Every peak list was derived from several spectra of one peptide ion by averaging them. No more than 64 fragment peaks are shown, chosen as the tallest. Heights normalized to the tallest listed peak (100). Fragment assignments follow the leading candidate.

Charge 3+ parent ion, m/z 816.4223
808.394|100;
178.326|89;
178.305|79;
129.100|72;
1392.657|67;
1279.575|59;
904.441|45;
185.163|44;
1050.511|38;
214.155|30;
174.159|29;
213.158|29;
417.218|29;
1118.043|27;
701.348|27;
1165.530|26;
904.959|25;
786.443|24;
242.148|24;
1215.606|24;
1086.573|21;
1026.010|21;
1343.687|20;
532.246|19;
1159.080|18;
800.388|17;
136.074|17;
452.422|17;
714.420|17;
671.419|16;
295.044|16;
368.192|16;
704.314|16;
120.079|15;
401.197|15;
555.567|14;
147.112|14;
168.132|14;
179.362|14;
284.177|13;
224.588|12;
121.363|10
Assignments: y6 (671.42), y7 +N[+0.9840] (786.44), y10 +GDK (1086.57), y11 +E (1215.61), y12 +Q (1343.69), y20++ (1118.04), b2 +LV (213.16), b8 (904.44), y21-NH3++ (1159.08), a2 (185.16), immonium Y (136.07)
Best match: LVGQNQTYTVQEGDKN[+0.9840]LQAIAR (0.90)
Mods: deamidation on N16; Chemical formula: C104H171N31O37; Theoretical neutral mass: 2446.2452 Da; Bond coverage: 7 of 21; Protein: Probable L,D-transpeptidase YnhG (ynhG, P76193); Organism: Escherichia coli; Residues whose order the peaks leave open: L1-V2, G3-Y8, T9-V10, G13-K15, L17-R22

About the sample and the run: The sample is from Escherichia coli. The spectra were recorded with HCD fragmentation.